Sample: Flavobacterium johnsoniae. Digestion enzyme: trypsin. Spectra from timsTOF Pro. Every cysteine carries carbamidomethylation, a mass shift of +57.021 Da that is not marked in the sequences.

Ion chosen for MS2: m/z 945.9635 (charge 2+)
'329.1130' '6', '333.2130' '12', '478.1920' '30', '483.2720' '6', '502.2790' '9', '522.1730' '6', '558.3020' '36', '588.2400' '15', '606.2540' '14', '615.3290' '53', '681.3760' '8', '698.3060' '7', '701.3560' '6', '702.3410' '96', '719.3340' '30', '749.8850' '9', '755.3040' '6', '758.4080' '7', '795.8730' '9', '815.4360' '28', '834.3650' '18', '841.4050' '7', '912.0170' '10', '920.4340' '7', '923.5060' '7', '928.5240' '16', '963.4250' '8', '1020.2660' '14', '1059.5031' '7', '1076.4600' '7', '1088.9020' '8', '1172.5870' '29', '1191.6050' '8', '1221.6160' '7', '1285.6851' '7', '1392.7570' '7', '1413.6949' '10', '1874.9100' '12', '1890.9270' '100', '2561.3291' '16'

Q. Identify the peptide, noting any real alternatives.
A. NDFTQIDELISGGPAWK, almost certain, 98%

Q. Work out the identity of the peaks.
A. b(4) (478.1920) | y(4)-H2O (483.2720) | y(5) (558.3020) | b(5)-H2O (588.2400) | b(5) (606.2540) | y(6) (615.3290) | b(6) (719.3340) | y(8) (815.4360) | b(7) (834.3650) | y(9) (928.5240) | y(11) (1172.5870) | y(12) (1285.6851) | precursor (1890.9270)

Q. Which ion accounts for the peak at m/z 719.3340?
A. Ion: b(6). m/z: 719.3340. Corresponds to the first 6 residues (NDFTQI), charge 1+.